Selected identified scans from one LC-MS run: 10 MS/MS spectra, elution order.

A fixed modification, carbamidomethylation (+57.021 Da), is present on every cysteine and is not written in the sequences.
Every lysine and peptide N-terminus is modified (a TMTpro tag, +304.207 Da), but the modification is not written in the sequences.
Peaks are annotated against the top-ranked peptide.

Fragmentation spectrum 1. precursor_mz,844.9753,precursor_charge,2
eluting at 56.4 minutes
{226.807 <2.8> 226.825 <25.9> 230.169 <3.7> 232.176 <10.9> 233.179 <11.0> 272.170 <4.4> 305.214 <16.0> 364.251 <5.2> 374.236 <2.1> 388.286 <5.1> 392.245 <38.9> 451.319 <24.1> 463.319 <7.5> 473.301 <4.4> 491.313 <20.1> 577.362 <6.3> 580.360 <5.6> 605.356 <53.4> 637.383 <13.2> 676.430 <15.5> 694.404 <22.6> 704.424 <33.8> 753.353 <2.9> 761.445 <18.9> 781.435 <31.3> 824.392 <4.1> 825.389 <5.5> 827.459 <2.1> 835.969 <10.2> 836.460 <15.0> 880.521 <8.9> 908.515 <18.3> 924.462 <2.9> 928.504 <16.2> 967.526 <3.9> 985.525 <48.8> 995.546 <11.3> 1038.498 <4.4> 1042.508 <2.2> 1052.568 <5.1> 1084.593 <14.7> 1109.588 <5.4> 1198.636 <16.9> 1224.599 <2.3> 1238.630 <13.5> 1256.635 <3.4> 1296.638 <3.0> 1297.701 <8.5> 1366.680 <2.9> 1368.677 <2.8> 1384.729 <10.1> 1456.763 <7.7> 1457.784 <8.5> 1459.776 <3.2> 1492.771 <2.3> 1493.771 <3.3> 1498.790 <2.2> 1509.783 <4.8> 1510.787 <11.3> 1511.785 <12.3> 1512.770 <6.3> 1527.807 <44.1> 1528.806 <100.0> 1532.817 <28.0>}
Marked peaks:
  305.214 cleaved tag
  364.251 a1
  392.245 b1
  451.319 y1
  463.319 a2
  473.301 b2-H2O
  491.313 b2
  577.362 a3
  580.360 y2
  605.356 b3
  637.383 y3
  676.430 a4
  694.404 y4
  704.424 b4
  761.445 b5
  781.435 y5
  835.969 precursor-H2O++
  836.460 precursor-NH3++
  880.521 a6
  908.515 b6
  928.504 y6
  985.525 y7
  995.546 b7
  1052.568 b8
  1084.593 y8
  1109.588 b9
  1198.636 y9
  1238.630 b10
  1297.701 y10
Putative peptide: SVNVGFSGGEK
Est. probability: 0.99
Other contenders: none close
Theoretical neutral mass: 1687.9390 Da | Precursor neutral mass: 1687.936 Da

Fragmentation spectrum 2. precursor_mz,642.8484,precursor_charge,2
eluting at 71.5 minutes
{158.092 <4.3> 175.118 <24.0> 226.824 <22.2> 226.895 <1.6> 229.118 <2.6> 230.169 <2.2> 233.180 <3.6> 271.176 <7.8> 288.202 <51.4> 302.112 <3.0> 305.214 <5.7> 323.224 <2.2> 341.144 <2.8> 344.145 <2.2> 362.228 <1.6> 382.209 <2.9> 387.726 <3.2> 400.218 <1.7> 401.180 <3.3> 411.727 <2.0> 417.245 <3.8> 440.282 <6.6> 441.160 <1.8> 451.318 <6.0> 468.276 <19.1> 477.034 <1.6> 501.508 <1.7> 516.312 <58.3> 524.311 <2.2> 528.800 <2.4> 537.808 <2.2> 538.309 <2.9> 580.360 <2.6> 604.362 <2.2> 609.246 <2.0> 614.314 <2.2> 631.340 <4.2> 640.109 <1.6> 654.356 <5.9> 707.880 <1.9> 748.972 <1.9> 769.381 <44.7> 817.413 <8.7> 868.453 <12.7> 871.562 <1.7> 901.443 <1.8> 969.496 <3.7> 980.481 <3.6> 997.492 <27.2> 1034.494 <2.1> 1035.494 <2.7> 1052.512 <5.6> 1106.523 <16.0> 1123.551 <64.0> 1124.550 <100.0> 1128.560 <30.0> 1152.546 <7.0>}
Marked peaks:
  158.092 y1-NH3
  175.118 y1
  229.118 internal VE
  271.176 y2-NH3
  288.202 y2
  302.112 internal WD
  305.214 cleaved tag
  344.145 internal DVE
  400.218 y3-NH3
  401.180 internal WDV
  417.245 y3
  440.282 a1
  468.276 b1
  516.312 y4
  614.314 y5-NH3
  631.340 y5
  654.356 b2
  769.381 b3
  817.413 y6
  868.453 b4
  969.496 a5
  997.492 b5
Putative peptide: YWDVELR
Est. probability: 0.99
Other contenders: none close
Theoretical neutral mass: 1283.6835 Da | Precursor neutral mass: 1283.682 Da

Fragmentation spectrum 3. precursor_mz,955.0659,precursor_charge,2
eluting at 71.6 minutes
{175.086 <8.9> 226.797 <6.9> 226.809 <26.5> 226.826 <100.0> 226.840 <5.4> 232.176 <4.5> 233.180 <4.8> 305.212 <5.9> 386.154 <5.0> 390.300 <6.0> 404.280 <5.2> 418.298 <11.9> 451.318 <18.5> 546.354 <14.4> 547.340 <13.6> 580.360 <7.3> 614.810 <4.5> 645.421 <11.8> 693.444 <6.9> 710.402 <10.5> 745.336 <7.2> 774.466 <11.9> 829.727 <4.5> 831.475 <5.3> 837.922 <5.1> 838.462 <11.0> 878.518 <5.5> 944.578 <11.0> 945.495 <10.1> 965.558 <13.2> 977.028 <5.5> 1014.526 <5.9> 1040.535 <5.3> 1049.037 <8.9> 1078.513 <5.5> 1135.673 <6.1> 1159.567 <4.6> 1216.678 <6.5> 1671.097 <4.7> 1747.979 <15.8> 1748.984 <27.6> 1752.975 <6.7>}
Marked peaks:
  305.212 cleaved tag
  390.300 a1
  418.298 b1
  451.318 y1
  546.354 b2
  580.360 y2
  645.421 b3
  693.444 y3
  774.466 b4
  831.475 b5
  878.518 y5
  944.578 b6
  965.558 y6
  1135.673 y8
  1216.678 b9
Putative peptide: LQVEGLSGQLEK
Est. probability: 0.99
Other contenders: none close
Theoretical neutral mass: 1908.1177 Da | Precursor neutral mass: 1908.117 Da

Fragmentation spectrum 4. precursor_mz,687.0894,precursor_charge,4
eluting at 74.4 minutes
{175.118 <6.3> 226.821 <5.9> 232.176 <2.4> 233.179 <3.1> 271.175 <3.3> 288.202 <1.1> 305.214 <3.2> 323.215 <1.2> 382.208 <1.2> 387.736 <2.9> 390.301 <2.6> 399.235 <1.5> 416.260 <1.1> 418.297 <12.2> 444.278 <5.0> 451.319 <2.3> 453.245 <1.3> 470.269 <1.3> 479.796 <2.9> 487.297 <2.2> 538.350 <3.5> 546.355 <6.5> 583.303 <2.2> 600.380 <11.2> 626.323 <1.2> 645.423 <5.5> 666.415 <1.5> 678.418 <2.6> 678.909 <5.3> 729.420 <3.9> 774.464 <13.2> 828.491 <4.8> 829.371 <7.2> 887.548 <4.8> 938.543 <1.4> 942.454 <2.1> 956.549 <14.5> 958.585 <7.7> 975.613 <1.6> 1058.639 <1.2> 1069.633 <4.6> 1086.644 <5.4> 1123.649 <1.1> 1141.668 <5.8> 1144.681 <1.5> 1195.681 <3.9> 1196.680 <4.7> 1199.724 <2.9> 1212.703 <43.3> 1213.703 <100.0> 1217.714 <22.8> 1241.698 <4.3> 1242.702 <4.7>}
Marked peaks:
  305.214 cleaved tag
  451.319 y1
  538.350 y2
  583.303 b2
  626.323 y7++
  829.371 b4
  942.454 b5
Putative peptide: YDMDLVVCGHHQDFWSK
Est. probability: 0.90
Other contenders: none close
Theoretical neutral mass: 2744.3336 Da | Precursor neutral mass: 2744.328 Da
Another precursor seems to contribute: LQVELAQLR (2+), giving y1 175.118, y2 288.202, y3 416.260, y4 487.297, b2 546.355, y5 600.380, b3 645.423, y6 729.420, b4 774.464, y7 828.491, b5 887.548, y8 956.549, b6 958.585, b7 1086.644, b8 1199.724

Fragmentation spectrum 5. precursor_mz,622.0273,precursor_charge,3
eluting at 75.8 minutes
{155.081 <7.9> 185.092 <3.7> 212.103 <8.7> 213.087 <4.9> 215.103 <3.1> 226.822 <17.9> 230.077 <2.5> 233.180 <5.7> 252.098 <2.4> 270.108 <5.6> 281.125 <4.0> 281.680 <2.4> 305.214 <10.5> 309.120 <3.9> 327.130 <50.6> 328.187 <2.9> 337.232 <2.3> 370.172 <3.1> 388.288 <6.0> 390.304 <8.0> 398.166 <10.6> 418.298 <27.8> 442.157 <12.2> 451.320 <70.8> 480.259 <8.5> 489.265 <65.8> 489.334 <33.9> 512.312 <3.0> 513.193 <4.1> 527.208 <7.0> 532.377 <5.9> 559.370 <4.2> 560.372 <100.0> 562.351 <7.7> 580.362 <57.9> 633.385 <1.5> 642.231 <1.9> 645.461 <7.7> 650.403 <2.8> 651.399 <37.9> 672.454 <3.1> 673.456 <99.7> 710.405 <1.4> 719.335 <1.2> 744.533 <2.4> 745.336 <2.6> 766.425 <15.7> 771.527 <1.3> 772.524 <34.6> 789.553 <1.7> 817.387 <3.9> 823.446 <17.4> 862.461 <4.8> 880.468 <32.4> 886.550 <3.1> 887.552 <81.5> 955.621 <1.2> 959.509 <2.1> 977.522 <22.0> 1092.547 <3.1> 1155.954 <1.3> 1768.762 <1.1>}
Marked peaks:
  155.081 internal PG
  185.092 internal DP-CO
  212.103 internal PGG
  213.087 internal DP
  215.103 internal VD
  230.077 internal GGD
  270.108 internal DPG
  281.680 y2-H2O++
  305.214 cleaved tag
  327.130 internal DPGG
  328.187 internal LVD
  390.304 a1
  398.166 internal PGGDA
  418.298 b1
  451.320 y1
  480.259 y7-H2O++
  489.265 y7++
  489.334 b2
  527.208 internal PGGDAE
  532.377 a3
  560.372 b3
  562.351 y2-H2O
  580.362 y2
  633.385 y3-H2O
  645.461 a4
  651.399 y3
  673.456 b4
  744.533 a5
  766.425 y4
  772.524 b5
  823.446 y5
  862.461 y6-H2O
  880.468 y6
  887.552 b6
  959.509 y7-H2O
  977.522 y7
  1092.547 y8
Putative peptide: LAALVDPGGDAEK
Est. probability: 0.99
Other contenders: none close
Theoretical neutral mass: 1863.0599 Da | Precursor neutral mass: 1863.060 Da

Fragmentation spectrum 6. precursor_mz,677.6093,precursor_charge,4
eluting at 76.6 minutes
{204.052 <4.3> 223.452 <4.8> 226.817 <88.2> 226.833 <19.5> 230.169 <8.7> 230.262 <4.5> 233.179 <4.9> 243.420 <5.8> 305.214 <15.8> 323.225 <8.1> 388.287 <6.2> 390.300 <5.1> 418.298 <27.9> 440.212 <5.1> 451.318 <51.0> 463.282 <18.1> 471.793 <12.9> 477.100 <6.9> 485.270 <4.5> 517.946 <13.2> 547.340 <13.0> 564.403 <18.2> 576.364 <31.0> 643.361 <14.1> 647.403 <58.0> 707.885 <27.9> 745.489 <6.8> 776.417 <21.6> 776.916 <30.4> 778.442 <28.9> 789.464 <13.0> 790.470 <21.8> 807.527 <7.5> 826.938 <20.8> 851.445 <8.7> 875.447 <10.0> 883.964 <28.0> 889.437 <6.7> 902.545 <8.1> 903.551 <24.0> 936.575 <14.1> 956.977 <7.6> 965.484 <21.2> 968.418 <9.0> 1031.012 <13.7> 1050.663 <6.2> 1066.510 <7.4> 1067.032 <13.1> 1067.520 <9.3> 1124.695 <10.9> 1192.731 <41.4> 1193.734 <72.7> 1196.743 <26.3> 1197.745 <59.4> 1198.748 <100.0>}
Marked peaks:
  305.214 cleaved tag
  463.282 b2
  471.793 y8++
  517.946 y13+++
  576.364 b3
  643.361 y11++
  647.403 b4
  707.885 y12++
  776.417 y13++
  776.916 y13++ isotope
  778.442 b5
  826.938 y14++
  875.447 y15-NH3++
  883.964 y15++
  956.977 y16-NH3++
  965.484 y16++
  1031.012 y17++
  1066.510 y18++
Putative peptide: ASLAMYNTHEEVDRLVTGLQR
Est. probability: 0.99
Other contenders: none close
Theoretical neutral mass: 2706.4084 Da | Precursor neutral mass: 2706.408 Da

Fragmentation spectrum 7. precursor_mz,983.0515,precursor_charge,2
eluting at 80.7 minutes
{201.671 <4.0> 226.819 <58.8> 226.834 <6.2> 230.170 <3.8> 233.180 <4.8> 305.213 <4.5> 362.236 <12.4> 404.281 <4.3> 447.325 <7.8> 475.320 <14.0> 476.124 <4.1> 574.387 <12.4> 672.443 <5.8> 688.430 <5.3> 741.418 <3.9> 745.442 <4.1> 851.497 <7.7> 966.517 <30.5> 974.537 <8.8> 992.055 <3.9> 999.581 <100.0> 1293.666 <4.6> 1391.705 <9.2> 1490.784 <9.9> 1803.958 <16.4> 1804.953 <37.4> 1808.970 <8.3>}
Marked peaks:
  305.213 cleaved tag
  362.236 b1
  447.325 a2
  475.320 b2
  574.387 b3
  672.443 y6
  688.430 b4
  851.497 b5
  966.517 b6
  974.537 precursor-NH3++
  999.581 y9
  1293.666 b9
  1391.705 y12
  1490.784 y13
Putative peptide: GIVNYDPTELVITAR
Est. probability: 0.99
Other contenders: none close
Theoretical neutral mass: 1964.0903 Da | Precursor neutral mass: 1964.088 Da

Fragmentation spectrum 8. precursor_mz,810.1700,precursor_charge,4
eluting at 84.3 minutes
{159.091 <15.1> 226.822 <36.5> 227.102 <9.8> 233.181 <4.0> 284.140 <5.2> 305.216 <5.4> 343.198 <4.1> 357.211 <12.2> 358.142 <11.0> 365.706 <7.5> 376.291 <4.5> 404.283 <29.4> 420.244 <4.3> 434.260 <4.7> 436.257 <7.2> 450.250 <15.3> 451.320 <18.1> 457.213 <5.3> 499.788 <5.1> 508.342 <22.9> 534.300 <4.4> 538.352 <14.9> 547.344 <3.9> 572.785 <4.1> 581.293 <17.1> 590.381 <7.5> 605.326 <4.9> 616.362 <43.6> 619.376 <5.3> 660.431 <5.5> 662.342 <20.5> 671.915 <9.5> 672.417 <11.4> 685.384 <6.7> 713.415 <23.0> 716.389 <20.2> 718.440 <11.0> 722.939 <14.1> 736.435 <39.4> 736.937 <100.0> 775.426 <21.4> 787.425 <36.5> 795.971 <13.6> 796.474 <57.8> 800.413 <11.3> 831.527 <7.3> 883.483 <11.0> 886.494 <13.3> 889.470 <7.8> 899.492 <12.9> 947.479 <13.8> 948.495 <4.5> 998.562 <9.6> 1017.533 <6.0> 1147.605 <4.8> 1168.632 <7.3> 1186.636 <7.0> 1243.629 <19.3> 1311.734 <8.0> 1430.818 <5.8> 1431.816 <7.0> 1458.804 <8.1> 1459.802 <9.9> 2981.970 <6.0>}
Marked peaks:
  305.216 cleaved tag
  343.198 y3++
  420.244 b1
  451.320 y1
  538.352 y2
  605.326 b3
  662.342 b4
  685.384 y3
  775.426 b5
  800.413 y4
  883.483 y5-CH4SO
  889.470 b6
  947.479 y5
  1147.605 y7
Putative peptide: DANGINSNATSASLQLTQSIFDM[+15.9949]SK
Est. probability: 0.90
Other contenders: none close
Theoretical neutral mass: 3236.6480 Da | Precursor neutral mass: 3236.651 Da

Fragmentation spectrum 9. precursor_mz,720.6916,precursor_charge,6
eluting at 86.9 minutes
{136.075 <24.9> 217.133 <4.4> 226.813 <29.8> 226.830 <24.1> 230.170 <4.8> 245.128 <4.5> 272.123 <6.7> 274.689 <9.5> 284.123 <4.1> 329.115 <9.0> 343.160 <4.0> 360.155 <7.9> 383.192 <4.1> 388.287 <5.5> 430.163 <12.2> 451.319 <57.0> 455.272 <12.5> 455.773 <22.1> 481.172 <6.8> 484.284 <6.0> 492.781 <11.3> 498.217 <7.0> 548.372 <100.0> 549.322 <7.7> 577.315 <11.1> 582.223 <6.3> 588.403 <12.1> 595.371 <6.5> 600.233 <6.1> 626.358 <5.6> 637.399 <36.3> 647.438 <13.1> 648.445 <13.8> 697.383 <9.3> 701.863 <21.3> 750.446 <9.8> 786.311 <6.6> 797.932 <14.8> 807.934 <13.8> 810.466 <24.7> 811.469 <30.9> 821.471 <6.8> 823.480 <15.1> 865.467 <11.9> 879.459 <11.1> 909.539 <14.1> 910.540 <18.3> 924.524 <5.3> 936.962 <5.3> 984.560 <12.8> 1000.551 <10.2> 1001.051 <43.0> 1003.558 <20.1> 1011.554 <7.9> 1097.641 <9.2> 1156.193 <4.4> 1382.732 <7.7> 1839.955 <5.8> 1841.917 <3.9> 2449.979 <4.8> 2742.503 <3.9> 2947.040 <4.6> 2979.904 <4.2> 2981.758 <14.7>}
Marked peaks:
  136.075 imm(Y)
  284.123 internal PEG
  360.155 internal PFD
  383.192 internal PGID
  451.319 y1
  492.781 b6++
  498.217 internal PGIDD
  549.322 b7++
  595.371 y3
  626.358 b9++
  750.446 b4
  797.932 b12++
  821.471 y5
  879.459 b13++
  984.560 b6
  1097.641 b7
Putative peptide: IFANPHLPGIDDYYEPFDFDYQNLHTAPEGSK
Est. probability: 0.90
Other contenders: none close
Theoretical neutral mass: 4318.1144 Da | Precursor neutral mass: 4318.106 Da

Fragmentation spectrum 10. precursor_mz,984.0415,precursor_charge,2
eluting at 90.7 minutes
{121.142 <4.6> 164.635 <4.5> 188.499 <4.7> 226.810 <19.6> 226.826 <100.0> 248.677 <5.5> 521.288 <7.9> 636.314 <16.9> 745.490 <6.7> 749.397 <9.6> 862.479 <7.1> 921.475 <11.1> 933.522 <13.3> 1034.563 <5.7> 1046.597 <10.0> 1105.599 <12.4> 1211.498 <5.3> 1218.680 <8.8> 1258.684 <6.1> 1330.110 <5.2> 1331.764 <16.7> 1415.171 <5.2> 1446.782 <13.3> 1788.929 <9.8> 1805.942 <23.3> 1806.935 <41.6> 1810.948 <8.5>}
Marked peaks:
  521.288 b2
  636.314 b3
  749.397 b4
  862.479 b5
  921.475 y7
  933.522 b6
  1034.563 y8
  1046.597 b7
  1105.599 y9
  1218.680 y10
  1331.764 y11
  1446.782 y12
Putative peptide: TDDILAILTEQQFR
Est. probability: 0.90
Other contenders: none close
Theoretical neutral mass: 1966.0696 Da | Precursor neutral mass: 1966.068 Da

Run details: Protease for the digest: trypsin. Acquisition instrument: Orbitrap Fusion Lumos.